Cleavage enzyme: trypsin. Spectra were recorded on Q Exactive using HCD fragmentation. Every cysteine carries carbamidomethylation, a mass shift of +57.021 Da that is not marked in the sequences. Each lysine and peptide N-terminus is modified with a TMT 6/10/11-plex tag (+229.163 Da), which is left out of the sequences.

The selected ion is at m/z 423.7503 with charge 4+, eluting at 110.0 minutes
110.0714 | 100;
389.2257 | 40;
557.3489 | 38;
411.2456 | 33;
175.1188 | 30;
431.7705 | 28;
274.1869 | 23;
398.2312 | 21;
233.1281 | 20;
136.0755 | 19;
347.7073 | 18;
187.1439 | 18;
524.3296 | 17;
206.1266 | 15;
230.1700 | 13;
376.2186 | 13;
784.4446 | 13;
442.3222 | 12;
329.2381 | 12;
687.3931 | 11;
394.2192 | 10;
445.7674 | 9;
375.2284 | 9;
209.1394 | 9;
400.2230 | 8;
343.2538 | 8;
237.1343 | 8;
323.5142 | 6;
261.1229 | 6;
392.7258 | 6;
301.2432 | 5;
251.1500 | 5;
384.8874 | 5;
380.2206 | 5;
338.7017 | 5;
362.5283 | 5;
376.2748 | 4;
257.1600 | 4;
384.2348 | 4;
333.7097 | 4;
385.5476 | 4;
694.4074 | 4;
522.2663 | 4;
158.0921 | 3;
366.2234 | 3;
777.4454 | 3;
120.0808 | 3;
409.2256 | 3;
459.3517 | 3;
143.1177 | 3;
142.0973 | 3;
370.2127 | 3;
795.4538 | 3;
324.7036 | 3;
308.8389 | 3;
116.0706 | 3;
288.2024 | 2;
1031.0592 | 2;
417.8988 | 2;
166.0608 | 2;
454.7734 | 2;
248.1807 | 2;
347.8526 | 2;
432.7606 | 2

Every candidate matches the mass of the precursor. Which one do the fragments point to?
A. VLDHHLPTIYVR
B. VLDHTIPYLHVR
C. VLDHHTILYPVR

Choice B (VLDHTIPYLHVR).

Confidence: 0.99
Assignments: 175.1188 y1+; 274.1869 y2+; 411.2456 y3+; 206.1266 y3++; 524.3296 y4+; 687.3931 y5+; 784.4446 y6+; 392.7258 y6++; 329.2381 b1+; 442.3222 b2+; 557.3489 b3+; 694.4074 b4+; 347.7073 b4++; 795.4538 b5+; 398.2312 b5++; 454.7734 b6++; 158.0921 y1-NH3+; 257.1600 y2-NH3+; 394.2192 y3-NH3+; 338.7017 b4-H2O++; 777.4454 b5-H2O+; 389.2257 b5-H2O++; 445.7674 b6-H2O++; 301.2432 a1+; 209.1394 internal HV-CO; 233.1281 internal PY-CO; 237.1343 internal HV; 251.1500 internal LH; 261.1229 internal PY; 110.0714 immonium H; 136.0755 immonium Y; 230.1700 whole tag